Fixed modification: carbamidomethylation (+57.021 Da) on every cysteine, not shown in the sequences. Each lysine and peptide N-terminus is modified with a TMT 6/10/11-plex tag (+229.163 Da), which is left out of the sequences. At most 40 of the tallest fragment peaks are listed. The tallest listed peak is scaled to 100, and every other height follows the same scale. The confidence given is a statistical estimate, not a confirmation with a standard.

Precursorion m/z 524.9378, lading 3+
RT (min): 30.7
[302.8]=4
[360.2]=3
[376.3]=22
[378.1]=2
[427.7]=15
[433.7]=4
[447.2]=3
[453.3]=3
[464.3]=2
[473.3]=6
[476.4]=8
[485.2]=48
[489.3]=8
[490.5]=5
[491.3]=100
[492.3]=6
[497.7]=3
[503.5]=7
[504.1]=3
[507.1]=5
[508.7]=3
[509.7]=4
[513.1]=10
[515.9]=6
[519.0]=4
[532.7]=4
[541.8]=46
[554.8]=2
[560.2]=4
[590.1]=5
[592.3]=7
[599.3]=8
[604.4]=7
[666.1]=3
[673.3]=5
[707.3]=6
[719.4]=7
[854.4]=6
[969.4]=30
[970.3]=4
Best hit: AYQDM[Oxidation]DIDK
ID confidence: confident, 99%
Other candidates: nothing close
Matched intensity: 78%
Bond coverage: 7 of 8
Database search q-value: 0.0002
Observed mass: 1571.792 Da
Labelled peaks: 302.8 y3++; 360.2 y4++; 376.3 y1+; 427.7 b5++; 433.7 y5++; 464.3 b2+; 473.3 y2-H2O+; 485.2 b6++; 491.3 y2+; 492.3 y2+ 13C; 532.7 b7-H2O++; 541.8 b7++; 592.3 b3+; 599.3 b8++; 604.4 y3+; 707.3 b4+; 719.4 y4+; 854.4 b5+; 969.4 b6+; 970.3 b6+ 13C

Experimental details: Taxonomy: Homo sapiens. Sample conditions: run type: fraction series; strain: Jurkat; material: cells; health: T-cell acute lymphoblastic leukemia cell line; time: 4 hours; tmt channels: vehicle (DMSO) x3, ALV1 1 µM, ALV2 1 µM; fraction: 1. Digestion protease: trypsin. Spectra were recorded on Orbitrap Fusion Lumos using CID fragmentation. Expect fragment mass errors of up to 0.5 m/z.